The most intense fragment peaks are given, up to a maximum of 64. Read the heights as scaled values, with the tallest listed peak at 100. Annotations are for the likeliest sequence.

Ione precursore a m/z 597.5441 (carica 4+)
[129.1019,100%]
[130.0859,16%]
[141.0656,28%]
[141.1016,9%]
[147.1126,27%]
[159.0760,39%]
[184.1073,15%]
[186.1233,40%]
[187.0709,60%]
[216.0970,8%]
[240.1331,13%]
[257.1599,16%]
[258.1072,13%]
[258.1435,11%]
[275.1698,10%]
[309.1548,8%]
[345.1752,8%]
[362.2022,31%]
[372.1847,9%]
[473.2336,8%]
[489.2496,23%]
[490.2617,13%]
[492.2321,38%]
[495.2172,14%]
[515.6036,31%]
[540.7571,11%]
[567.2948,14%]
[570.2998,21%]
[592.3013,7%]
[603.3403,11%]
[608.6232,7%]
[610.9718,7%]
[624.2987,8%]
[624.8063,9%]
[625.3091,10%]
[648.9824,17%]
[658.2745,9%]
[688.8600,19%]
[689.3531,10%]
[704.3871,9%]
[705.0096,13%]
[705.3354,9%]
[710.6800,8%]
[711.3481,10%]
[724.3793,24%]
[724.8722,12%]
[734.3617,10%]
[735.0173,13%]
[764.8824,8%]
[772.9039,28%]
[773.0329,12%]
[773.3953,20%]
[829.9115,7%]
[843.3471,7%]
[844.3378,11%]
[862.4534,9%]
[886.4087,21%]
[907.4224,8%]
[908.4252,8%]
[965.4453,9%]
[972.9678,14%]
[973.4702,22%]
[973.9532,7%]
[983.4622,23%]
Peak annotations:
147.1126  y1
275.1698  y2
362.2022  y3
490.2617  y4
603.3403  y5
704.3871  y6
862.4534  y8
489.2496  y9(2+)
567.2948  y10(2+)
624.8063  y11(2+)
688.8600  y12(2+)
724.3793  y13(2+)
772.9039  y14(2+)
515.6036  y14(3+)
829.9115  y15(2+)
972.9678  y18(2+)
648.9824  y18(3+)
710.6800  y20(3+)
734.3617  y21(3+)
187.0709  b2
258.1072  b3
843.3471  b9
705.0096  b21(3+)
129.1019  y1-H2O
130.0859  y1-NH3
257.1599  y2-H2O
258.1435  y2-NH3
345.1752  y3-NH3
473.2336  y4-NH3
159.0760  a2
186.1233  internal GK
216.0970  internal QS
372.1847  internal DAGK
625.3091  y11(2+)+i
973.4702  y18(2+)+i
Ranked matches:
  ADAGKDGNNPAKN(+0.98)RDASTLQSQK (confidence 99%)
PTMs: deamidation on N13
Calculated monoisotopic mass: 2386.1473 Da
Precursor error: +0.0 ppm
Explained intensity: 65%
Taxon: Homo sapiens
Observed mass: 2386.147 Da
Order not shown by the fragments: A1-D2, G4-K5, D6-N8, A16-S17

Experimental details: Organism(s): Homo sapiens. Sample details: clinical group: histologically normal; time: adult; material: B cells; extract: basic reversed-phase peptide fractionation; method: basic reversed-phase fractionation, LTQ Orbitrap Elite; fraction: 12. The protein sample was treated with trypsin for digestion. Ion dissociation was performed by HCD.